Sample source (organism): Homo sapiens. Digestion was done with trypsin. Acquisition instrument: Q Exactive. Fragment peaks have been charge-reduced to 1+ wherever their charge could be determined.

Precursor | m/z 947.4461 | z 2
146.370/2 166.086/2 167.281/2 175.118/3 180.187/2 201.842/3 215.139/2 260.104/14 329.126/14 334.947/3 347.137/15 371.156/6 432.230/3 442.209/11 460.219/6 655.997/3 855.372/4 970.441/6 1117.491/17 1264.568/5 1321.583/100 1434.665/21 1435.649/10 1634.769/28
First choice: MQSLIGFFETEMAAYR
Est. probability: 99%
Mods: none
Molecular formula: C85H128N20O25S2
Intensity explained: 83%
Source protein: Isoleucine--tRNA ligase, cytoplasmic (IARS1, P41252)
Protein positions: 700-715
Neutral mass: 1892.878 Da
Fragment matches:
175.118 → y1
1117.491 → y9
1264.568 → y10
1321.583 → y11
1434.665 → y12
1634.769 → y14
260.104 → b2
347.137 → b3
460.219 → b4
329.126 → b3-H2O
442.209 → b4-H2O